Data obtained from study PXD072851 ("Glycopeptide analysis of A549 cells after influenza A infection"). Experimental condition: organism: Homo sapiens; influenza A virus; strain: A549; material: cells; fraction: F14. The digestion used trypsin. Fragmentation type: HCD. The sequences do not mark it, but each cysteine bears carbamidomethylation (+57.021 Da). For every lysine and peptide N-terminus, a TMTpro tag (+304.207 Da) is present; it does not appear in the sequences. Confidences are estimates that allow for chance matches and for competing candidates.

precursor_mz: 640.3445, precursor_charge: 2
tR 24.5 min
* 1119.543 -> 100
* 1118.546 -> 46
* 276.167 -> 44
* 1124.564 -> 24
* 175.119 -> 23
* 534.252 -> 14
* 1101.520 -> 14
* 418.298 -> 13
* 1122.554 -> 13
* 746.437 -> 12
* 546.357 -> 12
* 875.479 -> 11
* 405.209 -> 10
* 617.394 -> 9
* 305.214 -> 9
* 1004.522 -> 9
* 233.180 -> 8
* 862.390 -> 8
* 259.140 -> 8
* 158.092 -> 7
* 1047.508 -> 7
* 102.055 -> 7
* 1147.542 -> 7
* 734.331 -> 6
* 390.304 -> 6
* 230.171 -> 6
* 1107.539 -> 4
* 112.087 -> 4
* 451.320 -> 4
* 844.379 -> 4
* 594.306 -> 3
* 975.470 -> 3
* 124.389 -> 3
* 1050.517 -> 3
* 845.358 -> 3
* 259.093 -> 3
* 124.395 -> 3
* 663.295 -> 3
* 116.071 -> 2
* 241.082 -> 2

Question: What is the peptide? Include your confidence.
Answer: LQAEEETR (prob. 0.99)

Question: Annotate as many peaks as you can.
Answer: 175.119 y1, 276.167 y2, 405.209 y3, 534.252 y4, 663.295 y5, 734.331 y6, 862.390 y7, 418.298 b1, 546.357 b2, 617.394 b3, 746.437 b4, 875.479 b5, 1004.522 b6, 158.092 y1-NH3, 259.140 y2-NH3, 844.379 y7-H2O, 845.358 y7-NH3, 390.304 a1, 241.082 internal-EE-H2O, 259.093 internal-EE, 102.055 imm(E), 112.087 imm(R-NH3), 305.214 cleaved tag

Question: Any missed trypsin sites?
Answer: There are none.

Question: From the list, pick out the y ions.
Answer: y1, y2, y3, y4, y5, y6 and y7.